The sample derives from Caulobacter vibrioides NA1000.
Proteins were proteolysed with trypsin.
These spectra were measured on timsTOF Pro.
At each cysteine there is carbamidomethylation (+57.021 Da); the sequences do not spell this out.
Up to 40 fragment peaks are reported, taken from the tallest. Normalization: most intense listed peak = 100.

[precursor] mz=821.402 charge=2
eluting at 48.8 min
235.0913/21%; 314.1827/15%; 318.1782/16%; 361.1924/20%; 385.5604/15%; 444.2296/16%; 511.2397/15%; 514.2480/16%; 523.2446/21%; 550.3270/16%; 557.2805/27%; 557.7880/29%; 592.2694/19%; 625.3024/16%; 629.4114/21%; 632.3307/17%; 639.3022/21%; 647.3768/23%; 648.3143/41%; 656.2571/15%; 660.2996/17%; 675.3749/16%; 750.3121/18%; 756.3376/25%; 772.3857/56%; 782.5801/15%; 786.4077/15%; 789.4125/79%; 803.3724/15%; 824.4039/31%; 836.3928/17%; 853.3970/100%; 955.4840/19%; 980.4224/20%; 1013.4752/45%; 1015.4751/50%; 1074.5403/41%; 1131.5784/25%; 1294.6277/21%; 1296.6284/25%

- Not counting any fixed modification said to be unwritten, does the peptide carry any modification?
  Negative.

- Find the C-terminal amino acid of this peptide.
  It is glutamate (E).

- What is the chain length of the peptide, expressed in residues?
  Its length is 15 residues.

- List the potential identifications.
  1) IGLLYDNPSTGYLSE (confidence 0.99)

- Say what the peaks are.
  235.0913 = y2, 511.2397 = y4, 647.3768 = a6, 675.3749 = b6, 756.3376 = y7, 772.3857 = b7-NH3, 789.4125 = b7, 853.3970 = y8, 955.4840 = b9-H2O, 1074.5403 = b10, 1131.5784 = b11, 1294.6277 = b12

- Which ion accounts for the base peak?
  The ion at m/z 853.3970 is y8, corresponding to the last 8 residues (PSTGYLSE), charge 1+.

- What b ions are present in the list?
  b6, b7, b10, b11 and b12.

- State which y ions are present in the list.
  y2, y4, y7 and y8.

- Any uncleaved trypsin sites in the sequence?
  Zero.